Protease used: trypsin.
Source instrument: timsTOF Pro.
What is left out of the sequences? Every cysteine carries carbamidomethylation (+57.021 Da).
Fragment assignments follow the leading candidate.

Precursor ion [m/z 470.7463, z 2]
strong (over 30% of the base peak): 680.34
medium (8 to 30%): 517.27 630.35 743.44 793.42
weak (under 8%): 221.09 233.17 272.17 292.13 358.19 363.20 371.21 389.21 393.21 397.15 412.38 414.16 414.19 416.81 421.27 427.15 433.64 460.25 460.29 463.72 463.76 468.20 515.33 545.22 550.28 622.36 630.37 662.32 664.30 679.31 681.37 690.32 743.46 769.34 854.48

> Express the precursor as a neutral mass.
From (m/z − 1.00728) × 2 we get 939.478 Da.

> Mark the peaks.
389.21,y3
460.25,y4
517.27,y5
680.34,y6
793.42,y7
221.09,int YG
292.13,int YGA

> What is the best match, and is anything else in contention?
FIYGAVDR - confident

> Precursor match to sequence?
The deviation from the calculated m/z of 470.7480 is -3.6 ppm.

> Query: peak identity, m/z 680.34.
m/z 680.34 is identified as y6, representing the last 6 residues (YGAVDR), charge 1+.

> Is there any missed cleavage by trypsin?
None.

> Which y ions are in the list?
y3, y4, y5, y6 and y7.